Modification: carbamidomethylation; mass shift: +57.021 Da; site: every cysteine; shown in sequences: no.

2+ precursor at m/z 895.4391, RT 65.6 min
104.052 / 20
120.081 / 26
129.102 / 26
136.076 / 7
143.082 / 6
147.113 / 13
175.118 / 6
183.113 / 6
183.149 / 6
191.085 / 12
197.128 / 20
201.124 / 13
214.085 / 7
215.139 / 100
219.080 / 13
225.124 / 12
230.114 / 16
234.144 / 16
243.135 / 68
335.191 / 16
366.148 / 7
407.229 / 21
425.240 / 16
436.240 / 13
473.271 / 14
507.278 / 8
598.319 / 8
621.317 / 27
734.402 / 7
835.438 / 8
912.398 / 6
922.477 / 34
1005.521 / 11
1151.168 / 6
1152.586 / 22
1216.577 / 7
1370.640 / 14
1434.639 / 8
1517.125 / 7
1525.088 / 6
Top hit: ELISMFM[Oxidation]STINATTSK (high)
Modifications: oxidation on M7 | Formula: C76H128N18O27S2 | Calculated monoisotopic mass: 1788.8638 Da | Mass error: -0.1 ppm | Intensity explained: 77% | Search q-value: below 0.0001 | Precursor neutral mass: 1788.864 Da
Peak assignments:
147.113 y1
234.144 y2
335.191 y3
436.240 y4
507.278 y5
621.317 y6
734.402 y7
835.438 y8
922.477 y9
1216.577 y11
1434.639 y13
243.135 b2
129.102 y1-H2O
1005.521 y10-CH4SO
1152.586 y11-CH4SO
225.124 b2-H2O
425.240 b4-H2O
215.139 a2
183.113 internal IS-H2O
191.085 internal SM-CO
201.124 internal IS
219.080 internal SM
366.148 internal SMF
104.052 imm. M
120.081 imm. F

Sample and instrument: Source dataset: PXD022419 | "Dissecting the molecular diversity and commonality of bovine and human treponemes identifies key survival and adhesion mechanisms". Digest: trypsin. Instrument for these spectra: Q Exactive.